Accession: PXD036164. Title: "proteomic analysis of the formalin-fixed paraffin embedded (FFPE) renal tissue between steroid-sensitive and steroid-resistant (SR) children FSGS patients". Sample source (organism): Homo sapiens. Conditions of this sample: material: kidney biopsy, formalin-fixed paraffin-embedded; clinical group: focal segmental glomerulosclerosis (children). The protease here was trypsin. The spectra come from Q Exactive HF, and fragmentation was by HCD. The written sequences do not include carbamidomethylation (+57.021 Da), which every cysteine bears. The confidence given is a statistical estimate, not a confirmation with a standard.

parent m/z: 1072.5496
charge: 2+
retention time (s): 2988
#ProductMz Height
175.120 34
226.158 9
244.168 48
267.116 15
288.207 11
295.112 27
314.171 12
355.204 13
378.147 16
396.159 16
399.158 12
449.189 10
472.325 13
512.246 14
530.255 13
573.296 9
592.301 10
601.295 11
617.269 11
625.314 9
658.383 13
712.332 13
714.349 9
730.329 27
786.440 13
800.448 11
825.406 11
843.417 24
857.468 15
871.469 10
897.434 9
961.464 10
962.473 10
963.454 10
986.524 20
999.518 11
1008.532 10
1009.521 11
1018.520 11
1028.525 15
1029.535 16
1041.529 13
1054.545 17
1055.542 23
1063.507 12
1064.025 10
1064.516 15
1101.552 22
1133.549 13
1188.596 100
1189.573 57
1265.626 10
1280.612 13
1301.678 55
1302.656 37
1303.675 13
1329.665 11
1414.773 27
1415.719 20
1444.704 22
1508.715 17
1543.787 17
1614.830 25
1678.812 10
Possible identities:
#1 IAQ[Deamidated]SEAELISDEAQADLALR | 95%
Elemental formula: C90H150N24O36
Mass error: +9.4 ppm
Explained intensity: 41%
Measured neutral mass: 2143.085 Da
Peak assignments: [(1188.596, "y11+"), (1301.678, "y12+"), (175.120, "y1+"), (1414.773, "y13+"), (730.329, "b7+"), (1614.830, "y15+"), (843.417, "b8+"), (1101.552, "y10+"), (986.524, "y9+"), (1543.787, "y14+"), (857.468, "y8+"), (472.325, "y4+"), (658.383, "y6+"), (530.255, "b5+"), (786.440, "y7+"), (314.171, "b3+"), (825.406, "b8-H2O+"), (601.295, "b6+"), (288.207, "y2+"), (1064.025, "prec-NH3++")]